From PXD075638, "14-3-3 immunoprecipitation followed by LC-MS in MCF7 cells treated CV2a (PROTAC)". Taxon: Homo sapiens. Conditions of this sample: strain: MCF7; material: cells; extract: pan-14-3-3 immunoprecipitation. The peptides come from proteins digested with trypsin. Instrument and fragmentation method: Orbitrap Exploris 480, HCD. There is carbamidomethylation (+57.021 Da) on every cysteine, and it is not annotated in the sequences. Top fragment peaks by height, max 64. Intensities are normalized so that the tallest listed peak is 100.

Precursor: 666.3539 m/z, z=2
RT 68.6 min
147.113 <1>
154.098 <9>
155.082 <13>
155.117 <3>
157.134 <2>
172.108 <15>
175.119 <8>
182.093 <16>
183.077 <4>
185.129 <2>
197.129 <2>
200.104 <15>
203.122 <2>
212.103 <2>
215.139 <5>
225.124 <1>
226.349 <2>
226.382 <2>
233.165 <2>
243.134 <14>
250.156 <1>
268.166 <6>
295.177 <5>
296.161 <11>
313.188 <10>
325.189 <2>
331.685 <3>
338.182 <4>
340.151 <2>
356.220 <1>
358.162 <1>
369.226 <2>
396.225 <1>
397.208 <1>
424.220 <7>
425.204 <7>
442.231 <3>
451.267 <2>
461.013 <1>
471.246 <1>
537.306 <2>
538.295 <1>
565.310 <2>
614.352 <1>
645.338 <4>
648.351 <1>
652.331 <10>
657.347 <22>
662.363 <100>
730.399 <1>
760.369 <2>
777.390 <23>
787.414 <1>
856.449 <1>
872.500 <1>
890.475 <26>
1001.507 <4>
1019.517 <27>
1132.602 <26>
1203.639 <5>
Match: QALELDPNLYR
Match confidence: 0.99
Close rivals: -
Modifications: none
Elemental formula: C59H94N16O19
Error: +3.9 ppm
Share of listed intensity explained: 88%
Bonds covered: 10 of 10
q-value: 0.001
Protein match: Myosin-14 (MYH14, Q7Z406)
Organism: Homo sapiens
Observed mass: 1330.693 Da
Peak annotations:
147.113 <1> = n/a
154.098 <9> = n/a
155.082 <13> = n/a
155.117 <3> = n/a
157.134 <2> = int AL-CO
172.108 <15> = a2
175.119 <8> = y1
182.093 <16> = b2-H2O
183.077 <4> = b2-NH3
185.129 <2> = int AL
197.129 <2> = n/a
200.104 <15> = b2
203.122 <2> = n/a
212.103 <2> = int PN
215.139 <5> = int LE-CO
225.124 <1> = int LE-H2O
226.349 <2> = n/a
226.382 <2> = n/a
233.165 <2> = n/a
243.134 <14> = int LE
250.156 <1> = n/a
268.166 <6> = n/a
295.177 <5> = b3-H2O
296.161 <11> = b3-NH3
313.188 <10> = b3
325.189 <2> = int PNL
331.685 <3> = y5^2
338.182 <4> = y2
340.151 <2> = int ELD-H2O
356.220 <1> = int LEL
358.162 <1> = int ELD
369.226 <2> = n/a
396.225 <1> = n/a
397.208 <1> = n/a
424.220 <7> = b4-H2O
425.204 <7> = b4-NH3
442.231 <3> = b4
451.267 <2> = y3
461.013 <1> = n/a
471.246 <1> = int LELD
537.306 <2> = b5-H2O
538.295 <1> = n/a
565.310 <2> = y4
614.352 <1> = n/a
645.338 <4> = y5-NH3
648.351 <1> = n/a
652.331 <10> = b6-H2O
657.347 <22> = parent-H2O^2
662.363 <100> = y5
730.399 <1> = n/a
760.369 <2> = y6-NH3
777.390 <23> = y6
787.414 <1> = n/a
856.449 <1> = n/a
872.500 <1> = n/a
890.475 <26> = y7
1001.507 <4> = y8-H2O
1019.517 <27> = y8
1132.602 <26> = y9
1203.639 <5> = y10